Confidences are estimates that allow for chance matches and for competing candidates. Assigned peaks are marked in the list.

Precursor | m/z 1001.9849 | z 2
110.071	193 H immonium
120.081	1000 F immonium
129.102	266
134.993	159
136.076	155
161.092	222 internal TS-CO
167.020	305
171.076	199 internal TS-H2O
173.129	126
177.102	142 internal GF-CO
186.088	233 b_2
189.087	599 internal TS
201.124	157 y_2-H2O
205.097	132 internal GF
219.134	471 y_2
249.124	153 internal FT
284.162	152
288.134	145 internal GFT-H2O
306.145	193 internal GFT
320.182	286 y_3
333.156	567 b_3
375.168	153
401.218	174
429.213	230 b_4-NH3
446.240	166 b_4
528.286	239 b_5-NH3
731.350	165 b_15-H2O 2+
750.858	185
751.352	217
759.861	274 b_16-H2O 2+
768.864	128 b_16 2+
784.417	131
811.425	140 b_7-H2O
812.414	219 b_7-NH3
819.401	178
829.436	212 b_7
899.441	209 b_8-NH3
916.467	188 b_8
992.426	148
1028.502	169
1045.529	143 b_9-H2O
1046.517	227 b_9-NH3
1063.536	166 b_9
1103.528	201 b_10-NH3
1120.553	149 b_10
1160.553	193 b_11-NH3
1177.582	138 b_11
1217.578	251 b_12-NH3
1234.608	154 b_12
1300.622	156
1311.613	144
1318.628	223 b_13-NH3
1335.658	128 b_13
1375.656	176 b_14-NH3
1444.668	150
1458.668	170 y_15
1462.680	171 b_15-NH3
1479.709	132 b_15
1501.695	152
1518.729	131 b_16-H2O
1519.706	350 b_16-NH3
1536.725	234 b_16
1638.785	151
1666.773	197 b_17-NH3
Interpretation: QGFLVFHSFGGGTGSGFTSL, probability 99%
Mods: none | Elemental formula: C93H131N23O27 | Calculated mass: 2001.9585 Da | Precursor mass error: -1.6 ppm | Cleavages seen: 15 of 19

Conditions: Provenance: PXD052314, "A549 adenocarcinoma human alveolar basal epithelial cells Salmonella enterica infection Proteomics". The study's record names Escherichia coli and Homo sapiens. The sample: strain: A549; material: cells. Data were acquired on peptides that had not been treated with a protease. Tandem mass spectra were obtained on Orbitrap Exploris 480 by means of HCD fragmentation.